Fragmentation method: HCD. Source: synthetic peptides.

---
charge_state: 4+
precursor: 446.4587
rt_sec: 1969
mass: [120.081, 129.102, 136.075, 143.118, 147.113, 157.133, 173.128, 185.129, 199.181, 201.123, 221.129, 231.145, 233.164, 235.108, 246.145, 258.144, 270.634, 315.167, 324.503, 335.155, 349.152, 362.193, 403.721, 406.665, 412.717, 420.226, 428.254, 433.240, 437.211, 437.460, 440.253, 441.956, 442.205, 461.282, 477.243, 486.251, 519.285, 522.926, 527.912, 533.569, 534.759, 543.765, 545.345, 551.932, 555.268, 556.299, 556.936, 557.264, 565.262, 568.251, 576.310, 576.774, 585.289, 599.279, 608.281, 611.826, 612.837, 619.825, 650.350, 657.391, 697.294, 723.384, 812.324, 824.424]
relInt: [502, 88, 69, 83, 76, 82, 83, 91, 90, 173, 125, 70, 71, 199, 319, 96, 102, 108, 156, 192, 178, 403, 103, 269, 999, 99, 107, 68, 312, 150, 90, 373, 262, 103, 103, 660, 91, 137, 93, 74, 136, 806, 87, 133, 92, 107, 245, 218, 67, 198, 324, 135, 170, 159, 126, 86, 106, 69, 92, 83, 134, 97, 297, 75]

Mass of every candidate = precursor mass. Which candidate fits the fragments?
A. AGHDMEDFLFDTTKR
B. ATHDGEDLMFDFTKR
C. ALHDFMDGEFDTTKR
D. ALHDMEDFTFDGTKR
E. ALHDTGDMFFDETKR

The answer is D. Matches (b and y ions) = 0 for A, 0 for B, 5 for C, 19 for D and 4 for E.

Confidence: 99%
Fragment assignments: 412.717: y7^2 | 543.765: y9^2 | 486.251: y8^2 | 120.081: Imm-F | 362.193: y6^2 | 441.956: p-H2O^4 | 576.310: y5 | 437.211: b4 | 812.324: b7 | 406.665: b7^2 | 442.205: p-NH3^4 | 568.251: b5 | 349.152: b6^2 | 599.279: y10-H2O^2 | 324.503: y8^3 | 534.759: y9-H2O^2 | 697.294: b6 | 608.281: y10^2 | 461.282: y4 | 477.243: y8-H2O^2 | 723.384: y6 | 185.129: b2 | 157.133: a2 | 824.424: y7 | 533.569: y13^3 | 231.145: y4^2